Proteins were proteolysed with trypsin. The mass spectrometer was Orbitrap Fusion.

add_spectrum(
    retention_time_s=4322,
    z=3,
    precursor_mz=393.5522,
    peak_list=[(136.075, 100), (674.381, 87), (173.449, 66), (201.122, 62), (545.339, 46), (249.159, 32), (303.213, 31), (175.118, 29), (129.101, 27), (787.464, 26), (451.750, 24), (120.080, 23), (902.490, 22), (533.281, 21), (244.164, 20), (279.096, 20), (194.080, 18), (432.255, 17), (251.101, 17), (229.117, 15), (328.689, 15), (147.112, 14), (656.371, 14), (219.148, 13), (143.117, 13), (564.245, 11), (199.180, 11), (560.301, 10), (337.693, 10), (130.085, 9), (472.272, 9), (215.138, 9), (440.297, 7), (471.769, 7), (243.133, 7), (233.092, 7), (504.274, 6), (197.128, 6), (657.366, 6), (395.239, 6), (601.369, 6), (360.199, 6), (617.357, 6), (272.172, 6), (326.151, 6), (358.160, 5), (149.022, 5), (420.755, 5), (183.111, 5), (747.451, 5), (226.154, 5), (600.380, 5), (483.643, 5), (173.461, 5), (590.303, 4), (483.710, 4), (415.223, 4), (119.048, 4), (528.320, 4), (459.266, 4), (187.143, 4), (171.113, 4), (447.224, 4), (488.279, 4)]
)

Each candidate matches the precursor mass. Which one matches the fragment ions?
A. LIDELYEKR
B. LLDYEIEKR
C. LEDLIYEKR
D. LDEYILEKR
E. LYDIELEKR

Choose E, LYDIELEKR. Matched ions (b and y): 4 for A, 7 for B, 6 for C, 7 for D and 10 for E.

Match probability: 0.99
Explained peaks:
| m/z | ion |
|---|---|
| 136.075 | imm(Y) |
| 674.381 | y5 |
| 201.122 | int(DI-CO) |
| 545.339 | y4 |
| 249.159 | a2 |
| 303.213 | y2 |
| 175.118 | y1 |
| 787.464 | y6 |
| 451.750 | y7(2+) |
| 902.490 | y7 |
| 533.281 | y8(2+) |
| 279.096 | int(YD) |
| 432.255 | y3 |
| 251.101 | int(YD-CO) |
| 229.117 | int(DI) |
| 328.689 | y5-H2O(2+) |
| 656.371 | y5-H2O |
| 337.693 | y5(2+) |
| 215.138 | int(IE-CO) |
| 243.133 | int(IE) |
| 358.160 | int(DIE) |